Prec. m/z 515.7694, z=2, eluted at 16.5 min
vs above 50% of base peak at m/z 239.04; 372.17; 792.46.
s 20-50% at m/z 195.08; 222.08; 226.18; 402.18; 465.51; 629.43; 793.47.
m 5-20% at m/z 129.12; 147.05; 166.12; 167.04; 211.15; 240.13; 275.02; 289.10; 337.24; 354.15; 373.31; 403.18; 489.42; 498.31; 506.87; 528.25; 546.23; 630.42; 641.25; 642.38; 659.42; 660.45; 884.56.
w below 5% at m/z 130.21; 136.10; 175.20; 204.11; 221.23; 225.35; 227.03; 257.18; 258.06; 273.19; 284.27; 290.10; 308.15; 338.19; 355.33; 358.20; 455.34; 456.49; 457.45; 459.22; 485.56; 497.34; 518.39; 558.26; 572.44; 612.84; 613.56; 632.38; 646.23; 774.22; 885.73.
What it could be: {"[Acetyl]-MTDRLPQK": "very high, 98%"}
PTMs: acetylation on the N-terminus | Elemental formula: C43H75N13O14S | Calculated monoisotopic mass: 1029.5277 Da | Error: -3.4 ppm | Explained intensity: 22% | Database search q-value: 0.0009 | Source protein: Uncharacterized protein (Q3UE27) | Residues: 1-8 | Taxon: Mus musculus | Precursor neutral mass: 1029.524 Da | Residues the ladder does not order: M1-R4, P6-Q7
Annotated peaks: y1-H2O (129.12), y1 (147.05), y3-H2O (354.15), y3 (372.17), y3 13C (373.31), p-H2O^2+ (506.87), b4-H2O (528.25), b4 (546.23), y5 or b5-H2O (641.25), b5 (659.42), b5 13C (660.45), b7 (884.56), b7 13C (885.73)

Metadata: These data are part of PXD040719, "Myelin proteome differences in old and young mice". The sample is from Mus musculus. Recorded for this sample: strain: C57BL/6J; material: sciatic nerve myelin fraction (pooled nerves); extract: myelin isolated by sucrose gradient ultracentrifugation. The proteins were cleaved with trypsin. Setup: Orbitrap Fusion Lumos, HCD. Fragment tolerance: 0.5 m/z.